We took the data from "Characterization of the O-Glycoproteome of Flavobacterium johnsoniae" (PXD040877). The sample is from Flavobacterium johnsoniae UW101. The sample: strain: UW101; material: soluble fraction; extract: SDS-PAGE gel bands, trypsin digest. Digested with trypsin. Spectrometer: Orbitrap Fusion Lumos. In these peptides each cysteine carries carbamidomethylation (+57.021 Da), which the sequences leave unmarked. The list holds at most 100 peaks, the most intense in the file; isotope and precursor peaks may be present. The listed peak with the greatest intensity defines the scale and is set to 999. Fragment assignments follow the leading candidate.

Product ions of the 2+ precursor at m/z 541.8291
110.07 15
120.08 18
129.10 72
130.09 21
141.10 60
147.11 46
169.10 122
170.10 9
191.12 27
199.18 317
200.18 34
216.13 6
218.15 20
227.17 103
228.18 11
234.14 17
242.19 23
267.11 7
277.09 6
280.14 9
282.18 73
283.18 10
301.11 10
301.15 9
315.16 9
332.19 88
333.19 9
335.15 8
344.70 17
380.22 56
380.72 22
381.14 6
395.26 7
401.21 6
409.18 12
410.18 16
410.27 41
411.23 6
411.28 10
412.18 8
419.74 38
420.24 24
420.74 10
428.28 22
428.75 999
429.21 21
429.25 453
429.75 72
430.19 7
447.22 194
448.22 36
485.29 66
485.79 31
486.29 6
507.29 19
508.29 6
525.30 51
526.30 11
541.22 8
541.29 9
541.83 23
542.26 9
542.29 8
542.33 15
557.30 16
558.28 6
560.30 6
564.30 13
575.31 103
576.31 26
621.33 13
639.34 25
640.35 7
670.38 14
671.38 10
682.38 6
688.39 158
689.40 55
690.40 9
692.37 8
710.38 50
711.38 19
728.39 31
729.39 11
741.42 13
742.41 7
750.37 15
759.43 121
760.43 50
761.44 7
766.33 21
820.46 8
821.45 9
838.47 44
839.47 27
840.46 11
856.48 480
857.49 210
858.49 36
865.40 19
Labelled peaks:
147.11,y1+ +K
218.15,y2+ +A
332.19,y3+ +N
447.22,y4+ +N[Deamidated]
575.31,y5+ +K
688.39,y6+ +L
344.70,y6++
759.43,y7+ +A
380.22,y7++
856.48,y8+ +P
428.75,y8++
485.29,y9++ +L
227.17,b2+ +IL
395.26,b4+ +PA
129.10,y1-H2O+
130.09,y1-NH3+
315.16,y3-NH3+
429.21,y4-H2O+
430.19,y4-NH3+
558.28,y5-NH3+
742.41,y7-NH3+
199.18,a2+
541.83,precursor++
141.10,internal-PA-CO
169.10,internal-PA
242.19,internal-LK
282.18,internal-LPA
301.11,internal-N[Deamidated]NA
410.27,internal-PALK
525.30,internal-PALKN[Deamidated]
639.34,internal-PALKN[Deamidated]N
170.10,internal-PA iso1
200.18,a2+ iso1
228.18,b2+ iso1
283.18,internal-LPA iso1
333.19,y3+ iso1
380.72,y7++ iso1
411.28,internal-PALK iso1
429.25,y8++ iso1
429.75,y8++ iso2
448.22,y4+ iso1
485.79,y9++ iso1
486.29,y9++ iso2
526.30,internal-PALKN[Deamidated] iso1
542.33,precursor++ iso1
576.31,y5+ iso1
640.35,internal-PALKN[Deamidated]N iso1
689.40,y6+ iso1
690.40,y6+ iso2
760.43,y7+ iso1
761.44,y7+ iso2
857.49,y8+ iso1
858.49,y8+ iso2
Best match: ILPALKN[Deamidated]NAK
P(correct): 98%
Other possibilities: none close
Mods: deamidation on N7 | Monoisotopic mass: 1081.6495 Da | Precursor mass error: -5.4 ppm | Share of listed intensity explained: 87% | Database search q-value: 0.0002